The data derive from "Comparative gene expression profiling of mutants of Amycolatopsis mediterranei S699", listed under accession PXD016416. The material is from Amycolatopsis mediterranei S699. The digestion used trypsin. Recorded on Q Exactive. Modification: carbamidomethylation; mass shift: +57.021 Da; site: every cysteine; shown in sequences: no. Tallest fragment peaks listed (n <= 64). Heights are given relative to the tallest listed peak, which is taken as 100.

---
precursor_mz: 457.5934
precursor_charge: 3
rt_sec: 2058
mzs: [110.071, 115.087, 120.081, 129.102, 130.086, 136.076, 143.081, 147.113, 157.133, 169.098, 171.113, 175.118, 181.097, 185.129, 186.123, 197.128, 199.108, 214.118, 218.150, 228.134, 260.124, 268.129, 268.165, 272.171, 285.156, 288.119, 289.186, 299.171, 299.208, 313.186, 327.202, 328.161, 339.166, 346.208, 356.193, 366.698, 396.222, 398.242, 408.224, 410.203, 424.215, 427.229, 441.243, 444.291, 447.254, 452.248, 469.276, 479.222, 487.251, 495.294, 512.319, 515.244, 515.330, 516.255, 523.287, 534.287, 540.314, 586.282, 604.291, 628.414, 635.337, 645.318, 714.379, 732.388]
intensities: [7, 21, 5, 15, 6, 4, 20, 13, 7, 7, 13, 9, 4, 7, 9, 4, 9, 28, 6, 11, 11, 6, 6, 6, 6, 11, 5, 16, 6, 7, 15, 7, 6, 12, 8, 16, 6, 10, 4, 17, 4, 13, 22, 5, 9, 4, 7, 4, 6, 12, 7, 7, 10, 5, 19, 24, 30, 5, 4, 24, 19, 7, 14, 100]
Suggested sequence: AAALNVVPTSTGAAK
Chance of being right: 0.99
Mods: none
Elemental formula: C59H103N17O20
Theoretical neutral mass: 1369.7565 Da
Error: +1.3 ppm
Cleavages seen: 13 of 14
Protein match: Glyceraldehyde-3-phosphate dehydrogenase (RAM_14220, A0A9R0NVE4)
Species: Amycolatopsis mediterranei
Observed mass: 1369.758 Da
Peak identities: 732.388 (y8) | 540.314 (b6) | 214.118 (b3) | 534.287 (y6) | 441.243 (b5) | 115.087 (a2) | 143.081 (b2) | 635.337 (y7) | 523.287 (b6-NH3) | 366.698 (y8²⁺) | 299.171 (int ALN) | 327.202 (b4) | 129.102 (y1-H2O) | 714.379 (y8-H2O) | 171.113 (int PT-CO) | 147.113 (y1) | 346.208 (y4) | 228.134 (int LN) | 398.242 (int ALNV) | 186.123 (a3) | 447.254 (y5) | 199.108 (int PT) | 185.129 (int AL) | 157.133 (int AL-CO) | 313.186 (int NVV) | 512.319 (a6) | 515.244 (int PTSTGA) | 299.208 (a4) | 130.086 (y1-NH3) | 218.150 (y2) | 289.186 (y3) | 181.097 (int PT-H2O) | 424.215 (b5-NH3) | 197.128 (int VP)